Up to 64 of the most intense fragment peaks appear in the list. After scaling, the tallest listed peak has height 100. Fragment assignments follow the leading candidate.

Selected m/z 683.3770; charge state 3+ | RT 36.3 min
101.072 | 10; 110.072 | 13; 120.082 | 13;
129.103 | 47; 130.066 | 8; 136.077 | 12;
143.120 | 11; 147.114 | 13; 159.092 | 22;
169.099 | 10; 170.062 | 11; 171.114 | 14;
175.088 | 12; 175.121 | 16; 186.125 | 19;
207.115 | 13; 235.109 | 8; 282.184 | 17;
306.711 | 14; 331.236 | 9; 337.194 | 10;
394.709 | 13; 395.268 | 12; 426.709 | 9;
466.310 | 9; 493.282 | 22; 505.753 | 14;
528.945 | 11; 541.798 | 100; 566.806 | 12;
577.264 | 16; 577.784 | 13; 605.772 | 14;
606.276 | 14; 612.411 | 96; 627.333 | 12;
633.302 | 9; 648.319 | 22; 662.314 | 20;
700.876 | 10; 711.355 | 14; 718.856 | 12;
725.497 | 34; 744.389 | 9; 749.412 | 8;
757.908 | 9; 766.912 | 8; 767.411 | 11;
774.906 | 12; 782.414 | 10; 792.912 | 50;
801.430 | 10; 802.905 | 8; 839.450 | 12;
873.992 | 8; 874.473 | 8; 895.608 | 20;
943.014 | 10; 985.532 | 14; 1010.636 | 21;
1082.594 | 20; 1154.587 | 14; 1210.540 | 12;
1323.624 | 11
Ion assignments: 147.114 y1, 331.236 y3, 612.411 y6, 306.711 y6^2, 725.497 y7, 895.608 y9, 1010.636 y10, 426.709 b7^2, 577.264 b9^2, 1210.540 b10, 605.772 b10^2, 1323.624 b11, 662.314 b11^2, 718.856 b12^2, 802.905 b14^2, 129.103 y1-H2O, 282.184 internal IPA, 395.268 internal IIPA, 101.072 imm Q, 110.072 imm H, 159.092 imm W, 606.276 b10^2 iso1
Hits:
  VKHQPM[+15.9949]DWDGIIPALLAK	99%
Modified residues: oxidation on M6
Formula: C94H150N24O25S
Calculated monoisotopic mass: 2047.0925 Da
Precursor error: +8.1 ppm
Backbone bonds with an ion: 9 of 17
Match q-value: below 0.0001
Neutral mass: 2047.109 Da
Residues the ladder does not order: V1-D7, P13-A14, L16-A17

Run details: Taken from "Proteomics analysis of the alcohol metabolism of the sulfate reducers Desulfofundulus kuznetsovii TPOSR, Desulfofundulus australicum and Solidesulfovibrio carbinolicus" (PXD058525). Experimental condition: material: cells; genotype: wild type; treatment: electron donor: methanol; dose: 20 mM; medium: sulfate basal medium with cobalt and vitamin B12; time: mid-exponential phase. Proteolytic enzyme: trypsin. Which instrument and fragmentation? Orbitrap Exploris 480 and HCD.